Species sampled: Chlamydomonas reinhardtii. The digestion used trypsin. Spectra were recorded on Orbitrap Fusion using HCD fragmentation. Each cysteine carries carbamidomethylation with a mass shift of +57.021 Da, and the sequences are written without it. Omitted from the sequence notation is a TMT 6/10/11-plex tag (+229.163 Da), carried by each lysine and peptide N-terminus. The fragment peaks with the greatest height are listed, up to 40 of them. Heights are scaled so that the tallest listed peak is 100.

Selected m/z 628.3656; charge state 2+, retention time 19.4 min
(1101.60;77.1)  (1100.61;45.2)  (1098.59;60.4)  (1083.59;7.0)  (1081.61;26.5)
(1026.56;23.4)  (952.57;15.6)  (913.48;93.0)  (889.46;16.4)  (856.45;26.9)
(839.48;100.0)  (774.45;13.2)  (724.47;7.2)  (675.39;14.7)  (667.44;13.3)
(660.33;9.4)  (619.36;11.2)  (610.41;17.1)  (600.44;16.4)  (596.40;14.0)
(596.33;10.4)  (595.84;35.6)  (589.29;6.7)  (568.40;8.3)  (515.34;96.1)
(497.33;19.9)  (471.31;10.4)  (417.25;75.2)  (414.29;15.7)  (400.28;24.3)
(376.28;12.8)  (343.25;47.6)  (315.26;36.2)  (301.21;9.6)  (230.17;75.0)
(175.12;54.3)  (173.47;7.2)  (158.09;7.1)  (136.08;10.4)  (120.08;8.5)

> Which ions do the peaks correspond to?
175.12 (y1 +R); 417.25 (y3 +LE); 589.29 (y5 +GD); 660.33 (y6 +A); 856.45 (y8 +PV); 913.48 (y9 +G); 343.25 (b1 +I); 400.28 (b2 +G); 497.33 (b3 +P); 596.40 (b4 +V); 667.44 (b5 +A); 724.47 (b6 +G); 839.48 (b7 +D); 952.57 (b8 +L); 1081.61 (b9 +E); 158.09 (y1-NH3); 315.26 (a1); 568.40 (a4); 619.36 (prec-H2O 2+); 230.17 (whole tag)

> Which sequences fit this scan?
IGPVAGDLER (confidence 0.99)